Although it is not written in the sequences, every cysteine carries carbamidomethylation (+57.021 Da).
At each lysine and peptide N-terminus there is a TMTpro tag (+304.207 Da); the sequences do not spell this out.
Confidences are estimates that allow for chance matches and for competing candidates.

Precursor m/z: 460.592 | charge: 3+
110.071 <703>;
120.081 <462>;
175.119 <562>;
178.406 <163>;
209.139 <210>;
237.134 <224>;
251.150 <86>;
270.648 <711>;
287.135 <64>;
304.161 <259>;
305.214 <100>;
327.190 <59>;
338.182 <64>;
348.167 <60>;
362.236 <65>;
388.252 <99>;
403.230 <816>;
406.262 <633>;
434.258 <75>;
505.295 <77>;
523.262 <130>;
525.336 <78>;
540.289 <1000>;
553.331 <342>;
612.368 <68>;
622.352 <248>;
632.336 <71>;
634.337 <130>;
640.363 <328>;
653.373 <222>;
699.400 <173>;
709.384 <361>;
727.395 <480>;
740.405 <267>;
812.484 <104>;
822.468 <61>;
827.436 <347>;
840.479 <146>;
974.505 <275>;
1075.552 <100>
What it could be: {"TFSSLHVER": "99%"}
Theoretical neutral mass: 1378.7530 Da
Matched intensity: 92%
Bonds covered: 8 of 8
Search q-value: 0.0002
Source protein: Dolichyl-phosphate beta-glucosyltransferase (ALG5, Q9Y673)
Organism: Homo sapiens
Neutral mass: 1378.754 Da
Assignments: 110.071 [imm. H], 120.081 [imm. F], 175.119 [y1], 209.139 [internal HV-CO], 237.134 [internal HV], 251.150 [internal LH], 270.648 [y4 2+], 287.135 [y2-NH3], 304.161 [y2], 305.214 [whole tag], 327.190 [y5 2+], 338.182 [internal SLH], 403.230 [y3], 406.262 [b1], 523.262 [y4-NH3], 525.336 [a2], 540.289 [y4], 553.331 [b2], 612.368 [a3], 622.352 [b3-H2O], 640.363 [b3], 653.373 [y5], 699.400 [a4], 709.384 [b4-H2O], 727.395 [b4], 740.405 [y6], 812.484 [a5], 822.468 [b5-H2O], 827.436 [y7], 840.479 [b5], 974.505 [y8]

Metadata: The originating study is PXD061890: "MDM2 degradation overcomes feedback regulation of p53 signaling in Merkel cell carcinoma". Species of origin: Homo sapiens. Digestion enzyme: trypsin. Spectra were acquired by HCD fragmentation; the instrument was Orbitrap Fusion Lumos.